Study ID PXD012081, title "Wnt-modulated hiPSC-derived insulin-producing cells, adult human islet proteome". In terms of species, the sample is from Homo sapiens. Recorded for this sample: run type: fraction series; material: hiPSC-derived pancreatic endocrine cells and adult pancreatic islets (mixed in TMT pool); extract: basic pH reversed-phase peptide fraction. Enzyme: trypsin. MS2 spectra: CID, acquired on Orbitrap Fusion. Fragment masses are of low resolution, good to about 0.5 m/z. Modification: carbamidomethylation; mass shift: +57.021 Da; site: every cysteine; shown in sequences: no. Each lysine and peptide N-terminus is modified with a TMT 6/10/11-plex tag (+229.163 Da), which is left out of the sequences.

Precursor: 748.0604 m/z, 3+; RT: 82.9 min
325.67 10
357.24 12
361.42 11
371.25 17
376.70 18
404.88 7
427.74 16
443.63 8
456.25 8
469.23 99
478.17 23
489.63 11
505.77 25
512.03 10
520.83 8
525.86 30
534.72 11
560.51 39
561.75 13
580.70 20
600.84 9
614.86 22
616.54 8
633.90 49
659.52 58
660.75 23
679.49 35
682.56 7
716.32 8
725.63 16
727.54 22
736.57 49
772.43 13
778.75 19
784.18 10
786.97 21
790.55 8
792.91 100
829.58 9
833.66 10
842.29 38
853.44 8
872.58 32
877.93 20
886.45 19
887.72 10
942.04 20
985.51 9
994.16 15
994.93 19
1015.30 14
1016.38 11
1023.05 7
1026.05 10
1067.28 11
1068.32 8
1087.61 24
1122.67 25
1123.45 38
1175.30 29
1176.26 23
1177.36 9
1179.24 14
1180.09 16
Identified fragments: y3 (361.42); b6^2 (478.17); b7^2 (534.72); y5 (560.51); y6 (659.52); y7 (772.43); b12^2 (842.29); b5 (853.44); b13^2 (877.93); y8 (886.45)
Shortlist:
1. VNHCLTICENIVAQSVR, 99%
Modified residues: only the fixed ones; Molecular formula: C91[13C]4H161N28[15N]O29S2; Precursor error: +1.5 ppm; Backbone bonds with an ion: 9 of 16; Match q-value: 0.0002; Protein: Huntingtin (HTT, P42858); Taxon: Homo sapiens; Order not shown by the fragments: V1-L5, C8-E9, S15-R17